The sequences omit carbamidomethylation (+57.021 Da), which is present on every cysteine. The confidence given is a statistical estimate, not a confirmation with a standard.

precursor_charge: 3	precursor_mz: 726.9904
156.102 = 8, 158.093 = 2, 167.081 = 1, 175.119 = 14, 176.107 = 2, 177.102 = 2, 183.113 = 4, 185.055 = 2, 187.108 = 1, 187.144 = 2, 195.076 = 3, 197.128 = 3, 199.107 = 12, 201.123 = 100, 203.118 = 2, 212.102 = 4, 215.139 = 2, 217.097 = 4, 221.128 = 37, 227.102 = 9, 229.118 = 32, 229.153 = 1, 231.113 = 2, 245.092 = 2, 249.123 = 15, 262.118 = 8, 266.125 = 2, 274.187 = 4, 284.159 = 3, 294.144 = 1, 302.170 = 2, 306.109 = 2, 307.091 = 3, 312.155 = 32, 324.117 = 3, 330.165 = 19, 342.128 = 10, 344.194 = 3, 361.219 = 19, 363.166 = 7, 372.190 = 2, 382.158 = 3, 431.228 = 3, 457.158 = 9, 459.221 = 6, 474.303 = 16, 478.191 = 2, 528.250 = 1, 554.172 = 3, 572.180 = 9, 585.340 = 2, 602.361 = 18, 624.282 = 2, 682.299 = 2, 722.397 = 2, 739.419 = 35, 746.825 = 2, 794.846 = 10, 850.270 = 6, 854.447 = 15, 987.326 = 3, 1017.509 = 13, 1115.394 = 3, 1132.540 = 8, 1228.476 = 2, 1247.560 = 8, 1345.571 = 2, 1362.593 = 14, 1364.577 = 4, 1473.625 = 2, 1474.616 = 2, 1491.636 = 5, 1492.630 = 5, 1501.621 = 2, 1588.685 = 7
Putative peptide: DITFNPEDDDYDHQLSVR, very strong, 99%
Mods: none
Molecular formula: C93H135N25O36
Monoisotopic mass: 2177.9502 Da
Precursor error: -0.4 ppm
Matched intensity: 88%
Bonds covered: 15 of 17
Species: Danio rerio
Precursor neutral mass: 2177.949 Da
Marked peaks:
201.123: a2
221.128: int TF-CO
739.419: y6
312.155: b3-H2O
229.118: b2
330.165: b3
361.219: y3
602.361: y5
474.303: y4
249.123: int TF
854.447: y7
1362.593: y11
175.119: y1
1017.509: y8
199.107: int PE-CO
342.128: int PED
794.846: y13²⁺
457.158: int PEDD
572.180: int PEDDD
227.102: int PE
1132.540: y9
262.118: int FN
1247.560: y10
1588.685: y13
363.166: int TFN
459.221: b4-H2O
1492.630: y12+i
1491.636: y12
274.187: y2
212.102: int NP
324.117: int PED-H2O
197.128: int IT-H2O
344.194: y3-NH3
1474.616: y12-NH3
231.113: int TF-H2O
215.139: int IT
1345.571: y11-NH3
158.093: y1-NH3
585.340: y5-NH3
722.397: y6-NH3
624.282: y10²⁺
302.170: a3
187.144: int IT-CO
1473.625: y12-H2O
266.125: int HQ
187.108: int SV

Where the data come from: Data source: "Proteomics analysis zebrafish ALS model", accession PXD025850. The sample was sourced from Danio rerio. Conditions of this sample: material: whole larvae; time: 6 days post fertilization. Proteolytic enzyme: trypsin. Spectra from Q Exactive.